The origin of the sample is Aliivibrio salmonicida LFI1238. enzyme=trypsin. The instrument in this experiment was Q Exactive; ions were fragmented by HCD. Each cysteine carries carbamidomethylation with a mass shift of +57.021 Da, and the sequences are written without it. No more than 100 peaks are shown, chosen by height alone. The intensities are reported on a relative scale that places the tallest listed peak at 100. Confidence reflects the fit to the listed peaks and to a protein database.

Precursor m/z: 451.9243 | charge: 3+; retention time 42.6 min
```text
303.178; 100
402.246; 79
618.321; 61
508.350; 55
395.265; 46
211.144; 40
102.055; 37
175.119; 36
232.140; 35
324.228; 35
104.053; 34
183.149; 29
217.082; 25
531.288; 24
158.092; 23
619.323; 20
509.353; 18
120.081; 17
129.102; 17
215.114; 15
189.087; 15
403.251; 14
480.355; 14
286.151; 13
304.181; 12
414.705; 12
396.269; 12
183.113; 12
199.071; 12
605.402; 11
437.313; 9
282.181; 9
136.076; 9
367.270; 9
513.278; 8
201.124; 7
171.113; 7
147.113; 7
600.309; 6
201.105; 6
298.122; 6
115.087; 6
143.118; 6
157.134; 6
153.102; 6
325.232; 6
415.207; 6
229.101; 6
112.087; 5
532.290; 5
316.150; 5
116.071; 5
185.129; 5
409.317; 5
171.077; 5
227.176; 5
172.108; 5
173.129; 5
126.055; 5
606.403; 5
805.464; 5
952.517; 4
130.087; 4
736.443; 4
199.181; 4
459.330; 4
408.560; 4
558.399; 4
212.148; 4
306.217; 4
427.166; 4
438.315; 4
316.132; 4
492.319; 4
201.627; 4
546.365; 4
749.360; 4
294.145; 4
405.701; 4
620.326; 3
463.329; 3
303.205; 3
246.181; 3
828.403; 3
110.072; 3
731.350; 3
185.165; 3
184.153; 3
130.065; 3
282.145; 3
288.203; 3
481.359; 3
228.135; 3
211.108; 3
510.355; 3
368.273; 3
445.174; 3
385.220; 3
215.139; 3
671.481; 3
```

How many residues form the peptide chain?
Residue count: 13.

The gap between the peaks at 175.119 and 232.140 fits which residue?
The step is 57.021; glycine (G) has residue mass 57.021 and matches it.

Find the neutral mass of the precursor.
Computed: 1352.751 Da. Method: (m/z − 1.00728) × 3.

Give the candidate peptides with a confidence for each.
LPLLAPMSEVAGR
Conf.: confident

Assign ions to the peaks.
{"303.18": "y3", "402.25": "y4", "618.32": "y6", "508.35": "b5", "395.27": "internal-PLLA", "211.14": "b2", "102.06": "immonium E", "175.12": "y1", "232.14": "y2", "324.23": "b3", "104.05": "immonium M", "183.15": "a2", "217.08": "internal-SE", "531.29": "y5", "158.09": "y1-NH3", "619.32": "y6 isotope", "509.35": "b5 isotope", "215.11": "y2-NH3", "189.09": "internal-SE-CO", "403.25": "y4 isotope", "480.36": "a5", "286.15": "y3-NH3", "304.18": "y3 isotope", "414.71": "y8-H2O++", "396.27": "internal-PLLA isotope", "199.07": "internal-SE-H2O", "605.40": "b6", "437.31": "b4", "282.18": "internal-LAP", "513.28": "y5-H2O", "171.11": "internal-VA", "600.31": "y6-H2O", "201.11": "internal-PM-CO", "298.12": "internal-PMS-H2O", "143.12": "internal-VA-CO", "157.13": "internal-LA-CO", "325.23": "b3 isotope", "415.21": "y8-H2O++ isotope", "229.10": "internal-PM", "112.09": "immonium R-NH3", "532.29": "y5 isotope", "316.15": "internal-SEV", "185.13": "internal-LA", "409.32": "a4", "227.18": "internal-LL", "606.40": "b6 isotope", "805.46": "b8-H2O", "952.52": "b9", "736.44": "b7", "199.18": "internal-LL-CO", "212.15": "b2 isotope", "306.22": "b3-H2O", "438.32": "b4 isotope", "316.13": "internal-PMS", "492.32": "internal-PLLAP", "749.36": "y7", "620.33": "y6 2nd isotope", "828.40": "y8-H2O", "731.35": "y7-H2O", "184.15": "a2 isotope", "481.36": "a5 isotope", "228.14": "internal-VAG", "510.36": "b5 2nd isotope", "445.17": "internal-PMSE", "385.22": "y4-NH3"}

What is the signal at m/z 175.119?
The peak at m/z 175.119 is the ion y1, which here means the last residue (R), charge 1+.

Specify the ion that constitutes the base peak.
Peak m/z 303.178 -> y3: the last 3 residues (AGR), charge 1+.